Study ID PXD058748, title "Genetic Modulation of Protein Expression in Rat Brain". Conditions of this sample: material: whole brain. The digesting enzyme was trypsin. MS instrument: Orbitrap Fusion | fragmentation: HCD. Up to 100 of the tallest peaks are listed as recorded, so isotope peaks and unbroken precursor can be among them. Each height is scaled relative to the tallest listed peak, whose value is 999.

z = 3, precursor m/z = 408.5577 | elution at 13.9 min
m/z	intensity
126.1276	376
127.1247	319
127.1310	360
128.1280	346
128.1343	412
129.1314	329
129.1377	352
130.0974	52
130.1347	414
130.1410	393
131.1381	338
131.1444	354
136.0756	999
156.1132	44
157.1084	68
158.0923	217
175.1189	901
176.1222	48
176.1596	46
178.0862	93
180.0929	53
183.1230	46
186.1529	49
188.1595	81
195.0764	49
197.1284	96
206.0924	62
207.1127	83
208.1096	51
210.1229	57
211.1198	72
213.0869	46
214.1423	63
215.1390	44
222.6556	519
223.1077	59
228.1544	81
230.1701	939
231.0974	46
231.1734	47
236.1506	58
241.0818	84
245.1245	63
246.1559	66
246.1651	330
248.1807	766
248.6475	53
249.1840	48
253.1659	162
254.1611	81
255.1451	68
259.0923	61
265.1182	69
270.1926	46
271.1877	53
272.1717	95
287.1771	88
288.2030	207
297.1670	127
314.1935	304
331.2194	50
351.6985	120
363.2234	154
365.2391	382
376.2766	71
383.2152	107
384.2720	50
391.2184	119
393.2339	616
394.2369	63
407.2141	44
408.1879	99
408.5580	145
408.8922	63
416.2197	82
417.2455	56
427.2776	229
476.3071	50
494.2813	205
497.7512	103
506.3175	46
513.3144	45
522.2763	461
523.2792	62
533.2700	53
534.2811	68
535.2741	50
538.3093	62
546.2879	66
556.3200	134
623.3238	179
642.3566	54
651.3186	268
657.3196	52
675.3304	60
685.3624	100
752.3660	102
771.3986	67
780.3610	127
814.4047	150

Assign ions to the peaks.
reporter 126.1276 | reporter 127.1247 | reporter 127.1310 | reporter 128.1280 | reporter 128.1343 | reporter 129.1314 | reporter 129.1377 | reporter 130.1347 | reporter 130.1410 | reporter 131.1381 | reporter 131.1444 | Y immonium 136.0756 | y1-H2O 157.1084 | y1-NH3 158.0923 | y1 175.1189 | y1 13C 176.1222 | y3-NH3++ 214.1423 | y3++ 222.6556 | cleaved tag 230.1701 | internal EE-CO 231.0974 | cleaved tag 13C 231.1734 | internal EE-H2O 241.0818 | internal EE 259.0923 | internal IR 270.1926 | y4++ 287.1771 | y2-NH3 314.1935 | y2 331.2194 | y5++ 351.6985 | a1 365.2391 | b1 393.2339 | b1 13C 394.2369 | parent+++ 408.5580 | parent+++ 13C 408.8922 | y6++ 416.2197 | y3-NH3 427.2776 | a2 494.2813 | b2 522.2763 | b2 13C 523.2792 | y4-NH3 556.3200 | a3 623.3238 | b3 651.3186 | y5-NH3 685.3624 | a4 752.3660 | b4 780.3610 | y6-NH3 814.4047

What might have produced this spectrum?
[TMT6plex]-YEEEIRR
Certainty: 0.99

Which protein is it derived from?
Kinesin heavy chain isoform 5A (Kif5a, Q6QLM7), residues 417 to 423.

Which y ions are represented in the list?
y1, y2, y3, y4, y5 and y6.

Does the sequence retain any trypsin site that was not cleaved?
Missed cleavage count: 1; located after R6.